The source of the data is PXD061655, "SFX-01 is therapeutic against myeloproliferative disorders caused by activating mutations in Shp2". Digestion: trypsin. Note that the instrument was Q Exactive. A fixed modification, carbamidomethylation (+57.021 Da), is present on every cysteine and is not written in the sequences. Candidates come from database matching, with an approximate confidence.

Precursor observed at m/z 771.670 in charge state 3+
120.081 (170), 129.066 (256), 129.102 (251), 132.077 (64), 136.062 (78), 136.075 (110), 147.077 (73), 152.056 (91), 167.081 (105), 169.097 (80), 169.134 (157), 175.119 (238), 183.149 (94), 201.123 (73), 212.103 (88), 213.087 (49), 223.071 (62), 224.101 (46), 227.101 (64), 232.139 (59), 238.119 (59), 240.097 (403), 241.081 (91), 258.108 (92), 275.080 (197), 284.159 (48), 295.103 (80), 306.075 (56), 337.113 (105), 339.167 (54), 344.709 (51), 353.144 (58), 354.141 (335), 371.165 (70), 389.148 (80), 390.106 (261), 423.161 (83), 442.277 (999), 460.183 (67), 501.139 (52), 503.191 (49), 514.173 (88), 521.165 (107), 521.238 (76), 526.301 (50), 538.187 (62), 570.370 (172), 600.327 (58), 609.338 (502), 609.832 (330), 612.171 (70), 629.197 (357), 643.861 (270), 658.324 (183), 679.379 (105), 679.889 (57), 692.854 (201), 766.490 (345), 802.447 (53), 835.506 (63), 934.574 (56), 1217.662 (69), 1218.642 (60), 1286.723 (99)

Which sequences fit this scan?
EQNCDLAPS(ph)GEVS(ph)PVKPLGR
Match confidence: almost certain, 99%

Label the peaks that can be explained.
175.119 = y1+, 232.139 = y2+, 240.097 = b2-H2O+, 241.081 = b2-NH3+, 258.108 = b2+, 354.141 = b3-H2O+, 389.148 = internal CDL, 390.106 = internal NCD, 442.277 = y4+, 460.183 = internal CDLA, 503.191 = internal NCDL, 514.173 = b4-H2O+, 570.370 = y5+, 629.197 = b5-H2O+, 692.854 = y13-H3PO4++, 766.490 = y7+, 835.506 = y8-H3PO4+, 934.574 = y9-H3PO4+